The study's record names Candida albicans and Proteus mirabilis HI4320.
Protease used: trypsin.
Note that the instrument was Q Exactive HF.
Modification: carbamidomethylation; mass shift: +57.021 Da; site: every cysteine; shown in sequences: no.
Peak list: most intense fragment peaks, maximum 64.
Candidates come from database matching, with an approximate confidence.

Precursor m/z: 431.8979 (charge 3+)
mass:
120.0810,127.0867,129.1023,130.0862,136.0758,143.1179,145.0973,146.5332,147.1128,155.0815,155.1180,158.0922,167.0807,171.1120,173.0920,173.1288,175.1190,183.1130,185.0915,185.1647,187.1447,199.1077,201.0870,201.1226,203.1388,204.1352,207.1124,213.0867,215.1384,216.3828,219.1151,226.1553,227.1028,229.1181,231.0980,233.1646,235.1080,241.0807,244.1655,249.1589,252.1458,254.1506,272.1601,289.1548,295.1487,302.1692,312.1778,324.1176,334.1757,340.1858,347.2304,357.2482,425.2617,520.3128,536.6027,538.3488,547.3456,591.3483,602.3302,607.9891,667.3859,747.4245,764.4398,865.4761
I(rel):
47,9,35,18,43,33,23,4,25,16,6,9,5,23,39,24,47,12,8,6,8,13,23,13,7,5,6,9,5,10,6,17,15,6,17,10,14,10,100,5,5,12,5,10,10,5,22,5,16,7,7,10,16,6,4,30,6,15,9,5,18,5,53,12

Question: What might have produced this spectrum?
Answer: VAEETPELIHR
Est. probability: 0.99

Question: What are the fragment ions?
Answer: 175.1190 = y1; 312.1778 = y2; 425.2617 = y3; 538.3488 = y4; 667.3859 = y5; 764.4398 = y6; 865.4761 = y7; 171.1120 = b2; 158.0922 = y1-NH3; 295.1487 = y2-NH3; 747.4245 = y6-NH3; 143.1179 = a2; 272.1601 = a3; 340.1858 = int. PEL